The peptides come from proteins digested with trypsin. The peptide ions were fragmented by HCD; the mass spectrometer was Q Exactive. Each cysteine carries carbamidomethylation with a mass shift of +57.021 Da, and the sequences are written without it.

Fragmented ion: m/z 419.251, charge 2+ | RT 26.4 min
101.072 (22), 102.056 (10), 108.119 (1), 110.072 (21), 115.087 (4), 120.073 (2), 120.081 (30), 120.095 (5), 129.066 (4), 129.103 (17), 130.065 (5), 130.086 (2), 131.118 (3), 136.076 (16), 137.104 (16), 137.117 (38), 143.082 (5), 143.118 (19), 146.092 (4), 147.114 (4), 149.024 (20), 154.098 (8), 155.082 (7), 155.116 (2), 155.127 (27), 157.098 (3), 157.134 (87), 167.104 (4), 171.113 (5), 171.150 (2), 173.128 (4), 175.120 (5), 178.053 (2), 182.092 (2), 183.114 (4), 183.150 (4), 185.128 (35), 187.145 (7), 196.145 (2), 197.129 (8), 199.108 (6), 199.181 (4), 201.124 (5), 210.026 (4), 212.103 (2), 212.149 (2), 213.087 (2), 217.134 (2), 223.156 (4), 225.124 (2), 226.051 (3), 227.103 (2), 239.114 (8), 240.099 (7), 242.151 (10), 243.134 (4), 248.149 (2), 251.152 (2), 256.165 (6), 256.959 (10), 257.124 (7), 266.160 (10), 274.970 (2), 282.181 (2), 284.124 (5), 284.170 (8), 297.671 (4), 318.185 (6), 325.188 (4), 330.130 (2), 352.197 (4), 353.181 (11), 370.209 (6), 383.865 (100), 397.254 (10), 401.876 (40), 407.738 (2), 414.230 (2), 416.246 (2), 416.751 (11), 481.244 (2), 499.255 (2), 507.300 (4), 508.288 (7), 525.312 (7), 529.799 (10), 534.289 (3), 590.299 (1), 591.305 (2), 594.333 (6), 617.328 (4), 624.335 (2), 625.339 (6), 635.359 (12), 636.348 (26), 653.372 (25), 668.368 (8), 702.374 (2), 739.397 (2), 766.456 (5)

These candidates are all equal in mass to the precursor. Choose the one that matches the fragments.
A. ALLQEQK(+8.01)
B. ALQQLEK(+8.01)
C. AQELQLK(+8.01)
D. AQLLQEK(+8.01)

B
Matched fragment ions of the b and y series: 4 for A, 7 for B, 2 for C and 4 for D.

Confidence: 99%
Annotated peaks:
- immonium Q, 101.072
- immonium E, 102.056
- y1-H2O, 137.117
- y1, 155.127
- a2, 157.134
- b2, 185.128
- y2-H2O, 266.160
- y2, 284.170
- y5-H2O(2+), 318.185
- internal LQQ, 370.209
- y3, 397.254
- internal QQLE, 499.255
- y4-H2O, 507.300
- y4-NH3, 508.288
- y4, 525.312
- y5-H2O, 635.359
- y5-NH3, 636.348
- y5, 653.372
- y6, 766.456